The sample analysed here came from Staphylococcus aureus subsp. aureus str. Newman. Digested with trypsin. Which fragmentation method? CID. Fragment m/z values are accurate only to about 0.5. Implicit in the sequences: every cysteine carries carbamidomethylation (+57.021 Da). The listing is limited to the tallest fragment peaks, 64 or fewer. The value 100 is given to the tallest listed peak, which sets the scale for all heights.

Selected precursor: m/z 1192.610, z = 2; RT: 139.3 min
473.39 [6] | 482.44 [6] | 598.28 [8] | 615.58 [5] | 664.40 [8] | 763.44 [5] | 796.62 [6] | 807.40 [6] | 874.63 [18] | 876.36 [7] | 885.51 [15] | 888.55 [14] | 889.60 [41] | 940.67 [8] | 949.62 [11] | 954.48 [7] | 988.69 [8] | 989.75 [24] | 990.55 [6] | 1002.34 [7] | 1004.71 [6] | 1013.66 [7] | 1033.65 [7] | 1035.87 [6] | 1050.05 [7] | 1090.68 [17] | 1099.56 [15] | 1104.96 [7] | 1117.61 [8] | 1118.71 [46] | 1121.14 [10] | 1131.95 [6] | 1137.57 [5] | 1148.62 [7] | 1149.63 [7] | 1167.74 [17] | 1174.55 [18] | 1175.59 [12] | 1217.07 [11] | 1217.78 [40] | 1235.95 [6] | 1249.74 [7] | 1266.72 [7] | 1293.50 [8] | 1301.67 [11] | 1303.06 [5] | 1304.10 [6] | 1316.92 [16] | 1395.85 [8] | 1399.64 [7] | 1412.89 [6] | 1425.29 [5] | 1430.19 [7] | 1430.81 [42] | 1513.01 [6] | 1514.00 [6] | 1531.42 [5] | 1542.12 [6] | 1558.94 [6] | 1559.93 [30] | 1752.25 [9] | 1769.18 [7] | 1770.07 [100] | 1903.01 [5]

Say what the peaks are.
482.44 y4
874.63 y7
989.75 y8
1118.71 y9
1217.78 y10
1316.92 y11
1430.81 y12
1559.93 y13
1770.07 y15
885.51 y15++
949.62 y16++
1099.56 y19++
954.48 b9
1167.74 b11
1266.72 b12
1395.85 b13
1903.01 b17
1412.89 y12-H2O
940.67 y16-H2O++
1033.65 y18-H2O++
1090.68 y19-H2O++
598.28 b6-NH3
807.40 b8-H2O
1249.74 b12-NH3
990.55 y8 isotope

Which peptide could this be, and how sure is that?
SVNADQPLENVVEDTYQTIIK[+8.0142]
How sure: almost certain

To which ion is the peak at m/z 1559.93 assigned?
m/z 1559.93: y13, the last 13 residues (ENVVEDTYQTIIK), charge 1+.

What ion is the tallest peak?
mz=1770.07; ion=y15; description=the last 15 residues (PLENVVEDTYQTIIK), charge 1+

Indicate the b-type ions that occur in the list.
b9, b11, b12, b13 and b17.

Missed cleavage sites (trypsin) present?
No, none.